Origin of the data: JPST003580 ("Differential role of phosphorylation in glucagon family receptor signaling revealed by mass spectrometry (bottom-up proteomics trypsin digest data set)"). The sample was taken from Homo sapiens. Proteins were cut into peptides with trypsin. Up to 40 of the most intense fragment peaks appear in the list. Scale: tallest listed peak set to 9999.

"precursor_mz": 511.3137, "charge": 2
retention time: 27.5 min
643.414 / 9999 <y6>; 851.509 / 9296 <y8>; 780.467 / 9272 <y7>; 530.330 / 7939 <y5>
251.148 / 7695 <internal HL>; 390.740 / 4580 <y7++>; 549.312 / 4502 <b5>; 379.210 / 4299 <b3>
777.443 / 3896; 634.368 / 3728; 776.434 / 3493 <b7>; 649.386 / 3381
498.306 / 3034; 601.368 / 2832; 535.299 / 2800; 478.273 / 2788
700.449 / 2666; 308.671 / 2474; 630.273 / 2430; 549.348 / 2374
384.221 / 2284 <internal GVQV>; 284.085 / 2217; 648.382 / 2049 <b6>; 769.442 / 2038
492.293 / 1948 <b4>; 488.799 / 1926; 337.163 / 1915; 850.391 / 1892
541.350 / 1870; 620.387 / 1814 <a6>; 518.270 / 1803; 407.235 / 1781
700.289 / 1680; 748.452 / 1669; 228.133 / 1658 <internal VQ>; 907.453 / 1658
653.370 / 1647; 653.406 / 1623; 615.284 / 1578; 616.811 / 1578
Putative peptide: (cam)-LAHLGVQVK 85%
Modifications: carbamidomethylation on the N-terminus | Monoisotopic mass: 1020.6080 Da | Share of listed intensity explained: 54% | Cleavages seen: 7 of 8 | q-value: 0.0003 | Protein match: Dolichyl-diphosphooligosaccharide--protein glycosyltransferase subunit 1 (RPN1, P04843) | Position in protein: 81-89 | Protein's organism: Homo sapiens | Residues the ladder does not order: V8-K9